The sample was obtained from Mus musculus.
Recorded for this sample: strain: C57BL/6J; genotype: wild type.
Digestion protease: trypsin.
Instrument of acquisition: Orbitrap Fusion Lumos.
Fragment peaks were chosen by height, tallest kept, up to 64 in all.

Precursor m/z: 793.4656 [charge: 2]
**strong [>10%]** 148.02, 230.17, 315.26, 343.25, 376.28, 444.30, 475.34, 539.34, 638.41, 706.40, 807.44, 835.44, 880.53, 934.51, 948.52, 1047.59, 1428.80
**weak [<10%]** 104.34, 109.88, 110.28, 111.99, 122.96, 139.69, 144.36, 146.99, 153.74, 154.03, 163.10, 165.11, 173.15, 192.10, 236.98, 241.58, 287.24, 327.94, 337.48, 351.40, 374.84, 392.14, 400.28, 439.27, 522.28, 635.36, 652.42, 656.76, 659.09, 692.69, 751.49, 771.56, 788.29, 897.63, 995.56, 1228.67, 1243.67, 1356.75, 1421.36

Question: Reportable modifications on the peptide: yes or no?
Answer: Reportable modification: yes; a TMT 6/10/11-plex tag on the N-terminus and a TMT 6/10/11-plex tag on K9.

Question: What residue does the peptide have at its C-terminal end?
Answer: K, lysine.

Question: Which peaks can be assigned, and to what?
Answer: 376.28 (y1+ +K(tmt)), 539.34 (y2+ +Y), 638.41 (y3+ +V), 751.49 (y4+ +I), 880.53 (y5+ +E), 995.56 (y6+ +D), 1243.67 (y8+ +TF), 343.25 (b1+ +(tmt)-L), 444.30 (b2+ +T), 706.40 (b4+ +FD), 835.44 (b5+ +E), 948.52 (b6+ +I), 1047.59 (b7+ +V), 315.26 (a1+), 807.44 (a5+), 392.14 (int FDE), 230.17 (tag ion)

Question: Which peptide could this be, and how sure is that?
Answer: (tmt)-LTFDEIVYK(tmt), almost certain, 99%

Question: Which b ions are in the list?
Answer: b1, b2, b4, b5, b6 and b7.

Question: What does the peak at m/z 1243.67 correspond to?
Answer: m/z 1243.67: y8+, the last 8 residues (TFDEIVYK), charge 1+.